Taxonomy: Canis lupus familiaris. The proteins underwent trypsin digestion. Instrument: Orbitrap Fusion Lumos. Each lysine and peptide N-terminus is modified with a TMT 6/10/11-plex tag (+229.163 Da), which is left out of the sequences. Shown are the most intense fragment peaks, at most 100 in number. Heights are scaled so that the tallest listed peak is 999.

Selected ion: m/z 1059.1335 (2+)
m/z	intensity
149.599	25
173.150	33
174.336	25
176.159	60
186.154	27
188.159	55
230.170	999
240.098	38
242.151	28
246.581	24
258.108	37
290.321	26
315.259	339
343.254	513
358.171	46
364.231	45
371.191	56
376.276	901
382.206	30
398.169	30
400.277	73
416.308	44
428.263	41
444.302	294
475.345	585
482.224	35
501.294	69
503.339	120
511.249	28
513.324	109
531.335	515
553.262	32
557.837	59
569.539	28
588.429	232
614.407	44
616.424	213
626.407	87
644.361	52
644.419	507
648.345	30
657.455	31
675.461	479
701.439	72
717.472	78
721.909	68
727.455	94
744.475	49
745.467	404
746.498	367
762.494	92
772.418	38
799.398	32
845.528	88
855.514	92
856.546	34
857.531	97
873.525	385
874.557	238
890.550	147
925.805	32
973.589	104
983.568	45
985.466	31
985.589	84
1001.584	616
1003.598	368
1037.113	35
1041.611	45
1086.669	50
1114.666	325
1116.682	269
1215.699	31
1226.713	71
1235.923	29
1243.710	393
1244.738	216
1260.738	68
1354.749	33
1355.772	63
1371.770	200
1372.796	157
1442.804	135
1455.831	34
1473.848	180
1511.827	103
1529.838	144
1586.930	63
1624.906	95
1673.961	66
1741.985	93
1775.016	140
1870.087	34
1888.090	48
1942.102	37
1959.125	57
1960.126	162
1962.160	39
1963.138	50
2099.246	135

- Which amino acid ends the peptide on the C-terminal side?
  It is lysine (K).

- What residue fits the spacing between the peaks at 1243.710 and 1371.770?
  Difference 128.060, in line with glutamine (Q) (residue mass 128.059).

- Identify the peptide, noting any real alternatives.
  ITSLTQQLEQASIVK, 99%

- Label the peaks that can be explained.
  376.276,y1
475.345,y2
588.429,y3
675.461,y4
746.498,y5
874.557,y6
1003.598,y7
1116.682,y8
1244.738,y9
1372.796,y10
1473.848,y11
1586.930,y12
1673.961,y13
1775.016,y14
343.254,b1
444.302,b2
531.335,b3
644.419,b4
745.467,b5
873.525,b6
1001.584,b7
1114.666,b8
1243.710,b9
1371.770,b10
1442.804,b11
1529.838,b12
1741.985,b14
657.455,y4-H2O
856.546,y6-H2O
857.531,y6-NH3
985.589,y7-H2O
1355.772,y10-NH3
1455.831,y11-H2O
513.324,b3-H2O
626.407,b4-H2O
727.455,b5-H2O
855.514,b6-H2O
983.568,b7-H2O
1354.749,b10-NH3
1511.827,b12-H2O
1624.906,b13-H2O
315.259,a1
416.308,a2
503.339,a3
616.424,a4
717.472,a5
845.528,a6
973.589,a7
1086.669,a8
240.098,internal EQ-H2O
242.151,internal QL
258.108,internal EQ
358.171,internal TQQ
371.191,internal QLE
230.170,tag ion